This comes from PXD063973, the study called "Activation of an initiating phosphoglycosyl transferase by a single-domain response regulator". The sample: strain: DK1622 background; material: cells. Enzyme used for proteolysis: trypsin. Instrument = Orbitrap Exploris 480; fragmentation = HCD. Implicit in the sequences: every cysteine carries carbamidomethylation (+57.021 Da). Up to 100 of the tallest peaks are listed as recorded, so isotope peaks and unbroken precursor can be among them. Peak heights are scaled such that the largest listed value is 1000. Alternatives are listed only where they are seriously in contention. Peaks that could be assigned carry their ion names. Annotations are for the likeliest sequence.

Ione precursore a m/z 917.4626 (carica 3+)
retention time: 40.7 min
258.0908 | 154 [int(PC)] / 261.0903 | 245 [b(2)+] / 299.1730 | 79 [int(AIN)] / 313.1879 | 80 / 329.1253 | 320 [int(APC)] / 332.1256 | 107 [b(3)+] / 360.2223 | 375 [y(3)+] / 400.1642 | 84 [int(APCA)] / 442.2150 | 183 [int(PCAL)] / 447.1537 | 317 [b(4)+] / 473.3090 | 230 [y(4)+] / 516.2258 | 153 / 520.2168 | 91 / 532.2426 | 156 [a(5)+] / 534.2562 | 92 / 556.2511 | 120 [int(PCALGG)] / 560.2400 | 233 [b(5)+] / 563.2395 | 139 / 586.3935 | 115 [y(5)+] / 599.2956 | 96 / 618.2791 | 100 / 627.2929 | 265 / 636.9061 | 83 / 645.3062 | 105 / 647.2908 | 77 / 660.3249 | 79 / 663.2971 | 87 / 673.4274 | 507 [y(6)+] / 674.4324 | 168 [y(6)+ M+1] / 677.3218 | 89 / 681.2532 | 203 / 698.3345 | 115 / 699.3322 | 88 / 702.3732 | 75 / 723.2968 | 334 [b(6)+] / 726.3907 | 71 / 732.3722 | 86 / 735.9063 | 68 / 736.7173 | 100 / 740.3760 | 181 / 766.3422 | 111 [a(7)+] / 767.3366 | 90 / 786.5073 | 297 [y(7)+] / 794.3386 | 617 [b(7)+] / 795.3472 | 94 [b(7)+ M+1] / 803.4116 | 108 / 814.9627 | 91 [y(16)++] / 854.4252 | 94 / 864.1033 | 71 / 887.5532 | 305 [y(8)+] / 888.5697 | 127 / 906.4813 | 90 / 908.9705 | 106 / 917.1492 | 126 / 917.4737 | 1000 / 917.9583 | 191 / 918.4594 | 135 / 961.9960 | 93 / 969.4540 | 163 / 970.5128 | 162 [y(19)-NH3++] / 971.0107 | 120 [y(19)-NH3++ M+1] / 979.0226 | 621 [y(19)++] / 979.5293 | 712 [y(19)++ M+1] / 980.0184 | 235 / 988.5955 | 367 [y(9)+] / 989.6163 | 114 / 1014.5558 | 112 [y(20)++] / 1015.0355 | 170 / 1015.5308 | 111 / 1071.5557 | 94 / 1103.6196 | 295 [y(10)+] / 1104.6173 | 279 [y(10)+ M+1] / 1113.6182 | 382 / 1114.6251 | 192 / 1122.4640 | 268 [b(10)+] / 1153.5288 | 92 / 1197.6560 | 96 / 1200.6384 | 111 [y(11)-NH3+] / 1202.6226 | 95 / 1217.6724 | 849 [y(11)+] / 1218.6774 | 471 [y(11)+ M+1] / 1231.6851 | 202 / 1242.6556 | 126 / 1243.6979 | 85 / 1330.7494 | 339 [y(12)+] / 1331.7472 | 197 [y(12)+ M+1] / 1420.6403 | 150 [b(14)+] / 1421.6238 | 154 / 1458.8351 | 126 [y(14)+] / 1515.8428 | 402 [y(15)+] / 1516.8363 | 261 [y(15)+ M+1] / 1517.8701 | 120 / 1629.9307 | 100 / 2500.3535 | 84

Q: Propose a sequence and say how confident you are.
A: MEADIYAPCALGGAINDTTLSLLNVK - 99%

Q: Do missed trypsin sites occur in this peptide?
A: Missed cleavages: none.